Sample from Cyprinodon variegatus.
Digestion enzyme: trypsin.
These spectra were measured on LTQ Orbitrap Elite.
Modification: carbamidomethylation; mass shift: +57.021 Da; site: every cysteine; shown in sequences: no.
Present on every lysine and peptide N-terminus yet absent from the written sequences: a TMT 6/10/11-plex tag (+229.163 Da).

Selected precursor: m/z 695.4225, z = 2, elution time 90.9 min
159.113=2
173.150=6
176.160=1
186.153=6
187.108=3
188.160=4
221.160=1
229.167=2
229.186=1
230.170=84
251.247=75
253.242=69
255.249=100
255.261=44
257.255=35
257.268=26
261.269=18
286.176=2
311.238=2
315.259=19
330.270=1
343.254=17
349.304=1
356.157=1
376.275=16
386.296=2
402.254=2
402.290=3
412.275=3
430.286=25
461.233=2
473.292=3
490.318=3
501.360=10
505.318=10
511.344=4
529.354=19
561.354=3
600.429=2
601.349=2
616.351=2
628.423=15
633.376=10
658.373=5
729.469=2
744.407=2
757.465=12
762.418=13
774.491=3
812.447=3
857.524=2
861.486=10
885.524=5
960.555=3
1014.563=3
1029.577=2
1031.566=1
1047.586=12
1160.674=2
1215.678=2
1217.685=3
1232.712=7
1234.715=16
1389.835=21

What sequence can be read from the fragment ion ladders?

Precursor record: m/z 695.4225 | charge 2+ | neutral mass 1388.830 Da.

y series read C-terminus first; origin at water plus a proton (19.018):
y1 376.275: +357.257 = K(+229.16)
y2 505.318: +129.043 = E
y3 633.376: +128.058 = Q
y4 762.418: +129.042 = E
y5 861.486: +99.068 = V
y6 960.555: +99.069 = V
y7 1047.586: +87.031 = S
From the last y ion up to MH+: 342.25 = L/I with the terminal +229.16

b ladder from the N-terminus, baseline proton = 1.007:
b1 343.254: +342.247 = L/I with the terminal +229.16
b2 430.286: +87.032 = S
b3 529.354: +99.068 = V
b4 628.423: +99.069 = V
b5 757.465: +129.042 = E
b6 885.524: +128.059 = Q
b7 1014.563: +129.039 = E
Subtracting water and the last b ion from MH+: 357.26 = K(+229.16)

Answer: the peptide is ISVVEQEK, with calculated mass 1388.828 Da. The mass differences alone cannot distinguish L from I.

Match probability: 99%
Peak identities: {"whole tag": 230.17, "internal-SVV": 286.18, "a1": 315.26, "b1": 343.25, "y1": 376.28, "a2": 402.29, "b2-18": 412.28, "b2": 430.29, "a3": 501.36, "y2": 505.32, "b3-18": 511.34, "b3": 529.35, "a4": 600.43, "y3-17": 616.35, "b4": 628.42, "y3": 633.38, "a5": 729.47, "y4-18": 744.41, "b5": 757.47, "y4": 762.42, "a6": 857.52, "y5": 861.49, "b6": 885.52, "y6": 960.56, "b7": 1014.56, "y7-18": 1029.58, "y7": 1047.59, "parent": 1389.84}